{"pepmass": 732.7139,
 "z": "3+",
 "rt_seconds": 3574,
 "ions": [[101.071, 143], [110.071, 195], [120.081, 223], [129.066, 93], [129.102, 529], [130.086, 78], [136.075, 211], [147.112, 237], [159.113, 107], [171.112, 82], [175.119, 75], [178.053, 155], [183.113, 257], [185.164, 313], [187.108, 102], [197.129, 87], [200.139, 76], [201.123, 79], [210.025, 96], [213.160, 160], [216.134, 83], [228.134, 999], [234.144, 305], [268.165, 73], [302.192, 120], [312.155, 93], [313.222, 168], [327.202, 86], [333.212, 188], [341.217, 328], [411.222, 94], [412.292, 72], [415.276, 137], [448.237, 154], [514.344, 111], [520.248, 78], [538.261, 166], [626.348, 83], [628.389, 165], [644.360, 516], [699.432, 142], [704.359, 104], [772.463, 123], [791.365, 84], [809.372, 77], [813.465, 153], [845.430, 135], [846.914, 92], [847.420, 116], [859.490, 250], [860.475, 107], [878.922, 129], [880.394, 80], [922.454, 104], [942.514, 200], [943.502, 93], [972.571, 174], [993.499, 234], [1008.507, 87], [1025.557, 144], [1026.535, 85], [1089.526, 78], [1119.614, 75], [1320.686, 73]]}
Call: GAVLVSDM(+15.99)SSNFLSKPVDVSK
Confidence: 0.99
Also possible: nothing close
Modifications: oxidation on M8; Monoisotopic mass: 2195.1144 Da; Precursor error: +2.5 ppm; Share of listed intensity explained: 60%; Stretches of unproven order: G1-A2, S6-F12, S14-K15, P16-V17
Peak assignments: a2 at 101.071, immonium F at 120.081, b2 at 129.066, y1-18 at 129.102, y1-17 at 130.086, y1 at 147.112, internal VS-28 at 159.113, internal AV at 171.112, internal LS-18 at 183.113, internal VL-28 at 185.164, internal VS at 187.108, internal PV at 197.129, a3 at 200.139, internal LS at 201.123, internal VL at 213.160, y2-18 at 216.134, b3 at 228.134, y2 at 234.144, internal PVD at 312.155, a4 at 313.222, y3 at 333.212, b4 at 341.217, internal PVDV at 411.222, y4 at 448.237, y6-18 at 626.348, y6 at 644.360, y8 at 859.490, y16^2 at 878.922, y9 at 972.571

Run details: Sample: Sus scrofa domesticus. Recorded for this sample: strain: primary endometrial cells; material: extracellular vesicles from cell culture medium; medium: DMEM without fetal bovine serum. For digestion, trypsin was used. Recorded on Q Exactive.